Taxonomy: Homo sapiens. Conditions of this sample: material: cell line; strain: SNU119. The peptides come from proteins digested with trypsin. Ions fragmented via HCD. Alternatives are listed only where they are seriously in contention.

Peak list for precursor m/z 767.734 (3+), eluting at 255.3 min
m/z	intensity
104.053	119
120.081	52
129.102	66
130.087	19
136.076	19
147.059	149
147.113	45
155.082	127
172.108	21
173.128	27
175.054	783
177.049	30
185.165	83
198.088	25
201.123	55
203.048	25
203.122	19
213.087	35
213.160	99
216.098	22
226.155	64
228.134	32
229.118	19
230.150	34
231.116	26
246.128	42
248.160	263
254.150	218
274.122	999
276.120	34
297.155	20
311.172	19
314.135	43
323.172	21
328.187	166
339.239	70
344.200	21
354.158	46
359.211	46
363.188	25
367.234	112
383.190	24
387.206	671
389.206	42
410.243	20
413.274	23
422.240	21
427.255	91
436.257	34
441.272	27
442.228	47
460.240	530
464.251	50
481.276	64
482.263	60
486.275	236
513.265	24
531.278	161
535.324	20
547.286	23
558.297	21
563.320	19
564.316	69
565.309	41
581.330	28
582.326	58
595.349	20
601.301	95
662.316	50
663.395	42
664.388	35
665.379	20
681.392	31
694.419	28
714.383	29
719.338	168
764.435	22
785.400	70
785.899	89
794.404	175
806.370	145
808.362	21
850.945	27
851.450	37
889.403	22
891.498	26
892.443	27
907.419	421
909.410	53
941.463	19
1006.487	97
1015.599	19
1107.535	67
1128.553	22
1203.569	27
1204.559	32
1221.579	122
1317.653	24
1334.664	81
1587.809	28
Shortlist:
1. [Carbamyl]-MVLVDLPGVINTVTSGMAPDTK (prob. 99%)
Formula: C99H169N25O33S2; Explained intensity: 85%; Cleavages seen: 19 of 21; Source protein: Dynamin-like GTPase OPA1, mitochondrial (OPA1, O60313); Location: 394-415; Taxon: Homo sapiens; Residues the ladder does not order: P7-V9
Peaks accounted for:
ion	m/z
imm M	104.053
y1-H2O+	129.102
y1-NH3+	130.087
a1+	147.059
y1+	147.113
int PG	155.082
int TV-CO	173.128
b1+	175.054
int VL-CO	185.165
int NT-H2O	198.088
int TV	201.123
int PD	213.087
int VL	213.160
int NT	216.098
int IN	228.134
int DL	229.118
y2-H2O+	230.150
a2+	246.128
y2+	248.160
int PGV	254.150
b2+	274.122
int PDT	314.135
int LVD	328.187
a3+	359.211
y3+	363.188
int LPGV	367.234
int DLPG	383.190
b3+	387.206
int TVTS	389.206
int VLVD	427.255
int LVDL	441.272
y4-H2O+	442.228
y4+	460.240
int PGVIN	481.276
b4+	486.275
y5-H2O+	513.265
y5+	531.278
int PGVINT	582.326
b5+	601.301
y6+	662.316
b6+	714.383
y7+	719.338
y16-H2O++	785.400
y16-NH3++	785.899
y16++	794.404
y8+	806.370
y17++	850.945
y17++ isotope	851.450
y9-H2O+	889.403
y9+	907.419
y10+	1006.487
y11+	1107.535
y12-H2O+	1203.569
y12-NH3+	1204.559
y12+	1221.579
y13+	1334.664
y16+	1587.809